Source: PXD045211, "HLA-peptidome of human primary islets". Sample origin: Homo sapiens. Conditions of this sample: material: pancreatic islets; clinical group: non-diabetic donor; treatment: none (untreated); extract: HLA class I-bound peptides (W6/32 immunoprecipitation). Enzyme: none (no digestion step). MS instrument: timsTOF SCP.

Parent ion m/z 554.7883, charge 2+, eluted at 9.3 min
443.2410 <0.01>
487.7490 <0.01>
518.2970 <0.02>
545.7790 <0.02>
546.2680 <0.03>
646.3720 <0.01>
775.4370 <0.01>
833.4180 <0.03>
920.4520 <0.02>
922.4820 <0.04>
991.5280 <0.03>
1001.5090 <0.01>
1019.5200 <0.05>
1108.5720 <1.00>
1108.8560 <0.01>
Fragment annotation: 518.2970 is y6, 545.7790 is precursor-H2O^2, 546.2680 is precursor-NH3^2, 775.4370 is y8, 833.4180 is b8, 920.4520 is b9, 991.5280 is a10, 1001.5090 is b10-H2O, 1019.5200 is b10, 1108.5720 is precursor
Proposed peptide: GEFEKGGKSVA (confident, 99%)
Chemical formula: C48H77N13O17 | Calculated mass: 1107.5560 Da | Error: +5.4 ppm | Matched intensity: 94% | Backbone bonds with an ion: 5 of 10 | Neutral mass: 1107.562 Da | Order taken from the database: G1-F3, E4-K5, G6-K8